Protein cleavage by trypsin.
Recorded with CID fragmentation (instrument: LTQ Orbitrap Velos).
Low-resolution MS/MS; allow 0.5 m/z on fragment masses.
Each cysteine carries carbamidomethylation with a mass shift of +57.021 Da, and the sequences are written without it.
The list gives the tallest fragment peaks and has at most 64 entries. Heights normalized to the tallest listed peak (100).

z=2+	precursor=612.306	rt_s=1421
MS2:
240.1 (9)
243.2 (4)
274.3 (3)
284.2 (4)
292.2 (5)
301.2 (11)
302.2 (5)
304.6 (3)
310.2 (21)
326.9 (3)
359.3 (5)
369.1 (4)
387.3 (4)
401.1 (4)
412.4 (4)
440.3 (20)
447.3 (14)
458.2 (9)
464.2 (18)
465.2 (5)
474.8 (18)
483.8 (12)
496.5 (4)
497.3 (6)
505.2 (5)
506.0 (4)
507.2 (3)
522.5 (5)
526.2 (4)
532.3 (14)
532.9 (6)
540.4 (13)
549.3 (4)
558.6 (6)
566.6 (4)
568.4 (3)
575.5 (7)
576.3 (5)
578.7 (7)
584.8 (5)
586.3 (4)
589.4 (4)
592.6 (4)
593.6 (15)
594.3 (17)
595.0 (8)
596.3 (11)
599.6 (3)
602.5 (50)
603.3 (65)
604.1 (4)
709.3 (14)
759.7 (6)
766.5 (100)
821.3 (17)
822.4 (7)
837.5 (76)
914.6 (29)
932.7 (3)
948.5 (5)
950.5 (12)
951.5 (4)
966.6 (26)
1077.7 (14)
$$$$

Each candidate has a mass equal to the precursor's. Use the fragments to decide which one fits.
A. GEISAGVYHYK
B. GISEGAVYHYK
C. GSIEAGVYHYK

C
Number of matched b and y ions: 9 for A, 10 for B and 12 for C.

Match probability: 99%
Annotation: [(310.2, "y2"), (447.3, "y3"), (709.3, "y5"), (766.5, "y6"), (837.5, "y7"), (966.6, "y8"), (483.8, "y8++"), (540.4, "y9++"), (387.3, "b4"), (458.2, "b5"), (914.6, "b9"), (1077.7, "b10"), (292.2, "y2-H2O"), (948.5, "y8-H2O"), (240.1, "b3-H2O"), (369.1, "b4-H2O"), (440.3, "b5-H2O"), (497.3, "b6-H2O"), (596.3, "b7-H2O"), (359.3, "a4"), (603.3, "precursor-H2O++")]